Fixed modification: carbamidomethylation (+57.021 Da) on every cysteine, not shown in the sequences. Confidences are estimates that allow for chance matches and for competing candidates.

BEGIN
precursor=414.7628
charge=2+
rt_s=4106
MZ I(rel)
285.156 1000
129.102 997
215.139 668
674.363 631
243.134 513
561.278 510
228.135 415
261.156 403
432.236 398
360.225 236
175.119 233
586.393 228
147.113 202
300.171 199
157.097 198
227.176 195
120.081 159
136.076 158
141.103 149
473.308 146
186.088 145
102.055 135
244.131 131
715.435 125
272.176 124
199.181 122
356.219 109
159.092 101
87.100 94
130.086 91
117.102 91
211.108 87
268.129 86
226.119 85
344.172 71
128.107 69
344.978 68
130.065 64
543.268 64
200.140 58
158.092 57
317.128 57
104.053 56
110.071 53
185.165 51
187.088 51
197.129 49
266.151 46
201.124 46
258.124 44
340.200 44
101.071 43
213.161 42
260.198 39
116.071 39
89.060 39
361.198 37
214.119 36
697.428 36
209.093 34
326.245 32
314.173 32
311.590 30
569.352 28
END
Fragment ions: y1 (147.113), y2 (261.156), y3 (360.225), y4 (473.308), y5 (586.393), y6 (715.435), b2 (243.134), b3 (356.219), y1-H2O (129.102), y1-NH3 (130.086), y2-NH3 (244.131), y6-H2O (697.428), a2 (215.139), internal-LLV (326.245), imm. E (102.055)
Peptide: LELLVNK 95%
Formula: C38H69N9O11
Error: -0.7 ppm

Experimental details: Origin (species): Bombyx mori. Sample conditions: material: whole animal; time: egg, freshly laid (white); stage: egg. Protein cleavage by trypsin. These are HCD spectra acquired on Orbitrap Exploris 480.